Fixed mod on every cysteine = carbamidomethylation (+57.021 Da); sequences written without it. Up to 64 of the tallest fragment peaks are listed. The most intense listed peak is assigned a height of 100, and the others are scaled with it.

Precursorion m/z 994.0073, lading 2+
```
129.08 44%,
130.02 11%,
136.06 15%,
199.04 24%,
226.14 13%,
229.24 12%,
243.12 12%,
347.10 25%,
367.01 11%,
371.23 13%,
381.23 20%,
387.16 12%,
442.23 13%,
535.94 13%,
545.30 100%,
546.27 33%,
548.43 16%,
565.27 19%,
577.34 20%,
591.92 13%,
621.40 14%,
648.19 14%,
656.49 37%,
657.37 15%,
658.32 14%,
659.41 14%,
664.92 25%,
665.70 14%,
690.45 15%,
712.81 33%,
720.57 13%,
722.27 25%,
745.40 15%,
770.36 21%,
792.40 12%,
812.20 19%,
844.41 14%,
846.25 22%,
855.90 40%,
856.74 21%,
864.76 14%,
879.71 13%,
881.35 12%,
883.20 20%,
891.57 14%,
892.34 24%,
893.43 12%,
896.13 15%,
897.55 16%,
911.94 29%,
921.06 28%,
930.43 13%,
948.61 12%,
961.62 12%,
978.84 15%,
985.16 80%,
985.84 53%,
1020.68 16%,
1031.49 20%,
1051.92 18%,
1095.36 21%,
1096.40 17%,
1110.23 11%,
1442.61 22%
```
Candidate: RAHSITCGPDFSLPTSIK 99%
Modified residues: only the fixed ones
Molecular formula: C86H139N25O27S
Explained intensity: 42%
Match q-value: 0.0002
From protein: Protein asunder (Asun, Q9VEX5)
Residues the ladder does not order: R1-I5, T6-G8, P9-D10, S12-L13, T15-I17
Identified fragments:
- 545.30: y5
- 985.16: precursor-18^2
- 985.84: precursor-17^2
- 129.08: a1
- 546.27: y5 iso1
- 921.06: b17^2
- 347.10: y3 or b3-18
- 892.34: y8
- 1442.61: b13
- 770.36: b14^2
- 1095.36: b10
- 883.20: b8
- 565.27: b5
- 1096.40: b10 iso1
- 745.40: y7
- 648.19: b6-18
- 893.43: y8 iso1
- 243.12: y2-17

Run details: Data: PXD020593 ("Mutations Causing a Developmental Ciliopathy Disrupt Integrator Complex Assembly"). Species listed for the study: Drosophila melanogaster and Homo sapiens. Sample conditions: strain: S2. The digest was prepared with trypsin. Note that the instrument was Orbitrap Fusion. MS2 resolution: low (0.5 m/z tolerance).